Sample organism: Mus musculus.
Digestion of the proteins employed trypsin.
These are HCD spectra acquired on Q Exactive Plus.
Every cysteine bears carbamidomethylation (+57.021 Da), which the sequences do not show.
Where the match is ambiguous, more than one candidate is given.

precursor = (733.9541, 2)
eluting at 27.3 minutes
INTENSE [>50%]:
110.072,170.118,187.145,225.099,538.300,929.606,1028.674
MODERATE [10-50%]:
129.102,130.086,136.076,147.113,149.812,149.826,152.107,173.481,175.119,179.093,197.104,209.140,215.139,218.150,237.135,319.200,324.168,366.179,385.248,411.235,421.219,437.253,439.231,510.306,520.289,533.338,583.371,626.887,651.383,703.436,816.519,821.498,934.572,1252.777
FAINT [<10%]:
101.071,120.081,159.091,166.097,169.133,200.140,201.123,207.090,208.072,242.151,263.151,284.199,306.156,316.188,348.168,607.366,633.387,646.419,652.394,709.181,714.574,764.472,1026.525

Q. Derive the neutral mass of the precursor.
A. The neutral mass is 1465.894 Da, from (m/z − 1.00728) × 2.

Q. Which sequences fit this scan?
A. TISHVIIGLK[hydroxyisobutyryl]TAK
How sure: 90%

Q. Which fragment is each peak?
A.
147.113 → y1 +K
218.150 → y2 +A
319.200 → y3 +T
533.338 → y4 +K[hydroxyisobutyryl]
646.419 → y5 +L
703.436 → y6 +G
816.519 → y7 +I
929.606 → y8 +I
1028.674 → y9 +V
583.371 → y10++ +H
1252.777 → y11 +S
626.887 → y11++
215.139 → b2 +TI
439.231 → b4 +SH
538.300 → b5 +V
651.383 → b6 +I
764.472 → b7 +I
821.498 → b8 +G
934.572 → b9 +L
129.102 → y1-H2O
130.086 → y1-NH3
200.140 → y2-H2O
201.123 → y2-NH3
421.219 → b4-H2O
520.289 → b5-H2O
652.394 → b12-NH3++
187.145 → a2
411.235 → a4
510.306 → a5
197.104 → int SH-CO
207.090 → int SH-H2O
209.140 → int HV-CO
225.099 → int SH
237.135 → int HV
284.199 → int IIG
306.156 → int SHV-H2O
316.188 → int K[hydroxyisobutyryl]T
324.168 → int SHV
385.248 → int GLK[hydroxyisobutyryl]
437.253 → int ISHV
110.072 → imm(H)

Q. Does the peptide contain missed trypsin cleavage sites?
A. The peptide contains none.